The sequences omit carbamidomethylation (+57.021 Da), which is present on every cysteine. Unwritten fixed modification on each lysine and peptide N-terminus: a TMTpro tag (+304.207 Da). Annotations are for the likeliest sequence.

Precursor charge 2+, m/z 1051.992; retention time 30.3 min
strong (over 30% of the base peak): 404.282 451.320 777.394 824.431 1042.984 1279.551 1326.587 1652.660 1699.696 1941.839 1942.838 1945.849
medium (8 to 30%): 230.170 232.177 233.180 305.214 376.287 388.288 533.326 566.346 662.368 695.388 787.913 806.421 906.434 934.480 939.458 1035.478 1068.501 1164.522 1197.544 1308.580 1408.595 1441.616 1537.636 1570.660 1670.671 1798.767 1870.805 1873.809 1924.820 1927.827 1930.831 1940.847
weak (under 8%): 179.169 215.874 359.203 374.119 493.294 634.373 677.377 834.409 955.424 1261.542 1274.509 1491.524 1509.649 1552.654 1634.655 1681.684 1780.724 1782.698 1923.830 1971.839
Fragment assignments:
y1: 451.320
y2: 566.346
y3: 695.388
y4: 824.431
y5: 939.458
y6: 1068.501
y7: 1197.544
y8: 1326.587
y9: 1441.616
y10: 1570.660
y11: 1699.696
b1: 404.282
b2: 533.326
b3: 662.368
b4: 777.394
b5: 906.434
b6: 1035.478
b7: 1164.522
b8: 1279.551
b9: 1408.595
b10: 1537.636
b11: 1652.660
y3-18: 677.377
y4-18: 806.421
y8-18: 1308.580
y10-18: 1552.654
y11-18: 1681.684
b8-18: 1261.542
b11-18: 1634.655
a1: 376.287
a3: 634.373
a10: 1509.649
p-18^2: 1042.984
internal EED: 374.119
intact tag: 305.214
First choice: VEEDEEEDEEDK
Assignment confidence: 0.99
Also possible: -
Modifications: only the fixed ones
Formula: C74[13C]14H137N15[15N]4O39
Theoretical neutral mass: 2101.9672 Da
Share of listed intensity explained: 64%
Bond coverage: 11 of 11
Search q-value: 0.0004
Protein match: SNF-related serine/threonine-protein kinase (Snrk, Q8VDU5)
Location: 445-456
Observed mass: 2101.969 Da
Residues whose order the peaks leave open: none

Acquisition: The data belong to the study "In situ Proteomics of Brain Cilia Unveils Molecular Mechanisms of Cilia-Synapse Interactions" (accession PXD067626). Taxon: Mus musculus. The sample: extract: streptavidin-enriched biotinylated proteins; fraction: fraction 1. Proteins were proteolysed with trypsin. Peptides were fragmented with HCD.